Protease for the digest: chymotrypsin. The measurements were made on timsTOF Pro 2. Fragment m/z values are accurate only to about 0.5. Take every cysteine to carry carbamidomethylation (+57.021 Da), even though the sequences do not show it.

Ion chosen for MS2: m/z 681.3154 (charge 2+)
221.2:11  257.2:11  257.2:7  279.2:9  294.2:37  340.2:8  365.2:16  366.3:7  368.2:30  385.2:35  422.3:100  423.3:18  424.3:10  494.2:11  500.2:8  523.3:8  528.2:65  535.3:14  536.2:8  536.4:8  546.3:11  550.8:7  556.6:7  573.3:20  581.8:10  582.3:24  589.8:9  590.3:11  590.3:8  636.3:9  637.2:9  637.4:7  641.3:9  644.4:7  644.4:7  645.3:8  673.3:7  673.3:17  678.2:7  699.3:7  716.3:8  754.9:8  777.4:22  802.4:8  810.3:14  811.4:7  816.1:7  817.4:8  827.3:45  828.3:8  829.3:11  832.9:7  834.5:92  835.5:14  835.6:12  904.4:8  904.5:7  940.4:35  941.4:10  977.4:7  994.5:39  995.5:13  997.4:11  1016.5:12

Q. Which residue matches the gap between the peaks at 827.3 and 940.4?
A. With a residue mass of 113.1, leucine or isoleucine (L/I) matches the gap of 113.1.

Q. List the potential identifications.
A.
1. [Gln->pyro-Glu]-QAGQCGNQIGAKF 99%

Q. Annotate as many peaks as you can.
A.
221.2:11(?)  257.2:11(?)  257.2:7(?)  279.2:9(?)  294.2:37(y2)  340.2:8(a4)  365.2:16(y3)  366.3:7(?)  368.2:30(b4)  385.2:35(?)  422.3:100(y4)  423.3:18(y4 iso1)  424.3:10(?)  494.2:11(?)  500.2:8(a5)  523.3:8(?)  528.2:65(b5)  535.3:14(y5)  536.2:8(?)  536.4:8(?)  546.3:11(?)  550.8:7(?)  556.6:7(?)  573.3:20(?)  581.8:10(?)  582.3:24(?)  589.8:9(?)  590.3:11(?)  590.3:8(?)  636.3:9(?)  637.2:9(?)  637.4:7(?)  641.3:9(?)  644.4:7(?)  644.4:7(?)  645.3:8(?)  673.3:7(?)  673.3:17(?)  678.2:7(?)  699.3:7(b7)  716.3:8(?)  754.9:8(?)  777.4:22(y7)  802.4:8(?)  810.3:14(b8-NH3)  811.4:7(b8-NH3 iso1)  816.1:7(?)  817.4:8(y8-NH3)  827.3:45(b8)  828.3:8(b8 iso1)  829.3:11(?)  832.9:7(?)  834.5:92(y8)  835.5:14(y8 iso1)  835.6:12(?)  904.4:8(?)  904.5:7(?)  940.4:35(b9)  941.4:10(b9 iso1)  977.4:7(y9-NH3)  994.5:39(y9)  995.5:13(y9 iso1)  997.4:11(b10)  1016.5:12(?)

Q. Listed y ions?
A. y2, y3, y4, y5, y7, y8 and y9.

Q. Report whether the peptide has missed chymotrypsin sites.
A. No.

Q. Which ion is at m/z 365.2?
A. Peak m/z 365.2 -> y3: the last 3 residues (AKF), charge 1+.